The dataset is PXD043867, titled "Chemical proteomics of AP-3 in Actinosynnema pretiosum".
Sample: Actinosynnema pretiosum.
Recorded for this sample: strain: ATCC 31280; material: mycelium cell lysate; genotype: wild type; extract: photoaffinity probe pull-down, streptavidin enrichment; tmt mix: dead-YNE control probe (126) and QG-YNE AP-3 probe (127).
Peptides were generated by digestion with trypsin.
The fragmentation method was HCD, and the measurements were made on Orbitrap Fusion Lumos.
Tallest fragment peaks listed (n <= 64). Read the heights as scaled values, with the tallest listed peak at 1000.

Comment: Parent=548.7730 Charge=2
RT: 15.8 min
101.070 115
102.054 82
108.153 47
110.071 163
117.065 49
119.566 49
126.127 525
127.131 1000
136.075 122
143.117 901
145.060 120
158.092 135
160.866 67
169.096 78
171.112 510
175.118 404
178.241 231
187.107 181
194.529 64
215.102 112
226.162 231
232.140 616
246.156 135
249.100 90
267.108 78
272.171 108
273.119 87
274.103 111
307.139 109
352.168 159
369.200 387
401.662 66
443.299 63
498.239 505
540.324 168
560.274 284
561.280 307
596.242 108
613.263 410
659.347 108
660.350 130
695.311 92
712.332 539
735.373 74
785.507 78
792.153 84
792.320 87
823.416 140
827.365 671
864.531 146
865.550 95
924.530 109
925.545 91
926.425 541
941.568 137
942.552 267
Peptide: AVVDVDEHGR (0.99)
Molecular formula: C45H73N15O17
Calculated mass: 1095.5309 Da
Precursor error: +0.5 ppm
Matched intensity: 54%
From protein: Amidohydrolase family protein (KCV87_20860, A0AA45L359)
Protein's organism: Actinosynnema pretiosum
Neutral mass: 1095.531 Da
Assigned peaks:
102.054,immonium E
110.071,immonium H
143.117,a2
158.092,y1-NH3
171.112,b2
175.118,y1
187.107,int. VD-CO
215.102,int. VD
232.140,y2
267.108,int. EH
307.139,y5^2
352.168,y3-NH3
369.200,y3
498.239,y4
596.242,y5-NH3
613.263,y5
695.311,y6-NH3
712.332,y6
827.365,y7
926.425,y8